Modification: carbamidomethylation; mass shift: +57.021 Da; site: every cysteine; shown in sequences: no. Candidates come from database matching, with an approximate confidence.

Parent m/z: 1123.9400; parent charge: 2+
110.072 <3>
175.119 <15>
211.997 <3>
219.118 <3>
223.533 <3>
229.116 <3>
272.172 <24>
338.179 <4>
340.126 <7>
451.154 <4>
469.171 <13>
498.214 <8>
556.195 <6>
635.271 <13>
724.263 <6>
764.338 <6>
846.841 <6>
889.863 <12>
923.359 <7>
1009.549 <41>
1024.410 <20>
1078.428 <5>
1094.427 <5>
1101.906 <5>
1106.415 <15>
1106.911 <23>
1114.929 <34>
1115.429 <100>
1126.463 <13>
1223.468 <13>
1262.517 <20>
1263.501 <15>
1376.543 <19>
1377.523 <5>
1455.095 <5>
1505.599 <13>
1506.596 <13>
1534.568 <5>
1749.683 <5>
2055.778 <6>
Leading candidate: [-17.0265]-QNNESWENHTTCQHCYR - 99%
Theoretical neutral mass: 2245.8654 Da; Intensity explained: 64%; From protein: Zinc finger protein 280C (ZNF280C, Q8ND82); Position in protein: 344-360; Taxon: Homo sapiens; Neutral mass: 2245.865 Da
Annotation:
110.072 <3> = imm(H)
175.119 <15> = y1
211.997 <3> = n/a
219.118 <3> = n/a
223.533 <3> = n/a
229.116 <3> = n/a
272.172 <24> = n/a
338.179 <4> = y2
340.126 <7> = b3
451.154 <4> = b4-H2O
469.171 <13> = b4
498.214 <8> = y3
556.195 <6> = b5
635.271 <13> = y4
724.263 <6> = b6-H2O
764.338 <6> = n/a
846.841 <6> = n/a
889.863 <12> = y13^2+
923.359 <7> = y6
1009.549 <41> = n/a
1024.410 <20> = y7
1078.428 <5> = n/a
1094.427 <5> = n/a
1101.906 <5> = n/a
1106.415 <15> = n/a
1106.911 <23> = n/a
1114.929 <34> = prec-H2O^2+
1115.429 <100> = prec-NH3^2+
1126.463 <13> = n/a
1223.468 <13> = b10
1262.517 <20> = y9
1263.501 <15> = n/a
1376.543 <19> = y10
1377.523 <5> = n/a
1455.095 <5> = n/a
1505.599 <13> = y11
1506.596 <13> = y11 isotope
1534.568 <5> = n/a
1749.683 <5> = b14
2055.778 <6> = n/a

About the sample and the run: The sample was obtained from Homo sapiens. Recorded for this sample: strain: HEK293T; material: cells; method: Q Exactive, data-dependent MS/MS. Proteolysis was carried out with trypsin. The fragments were produced by HCD.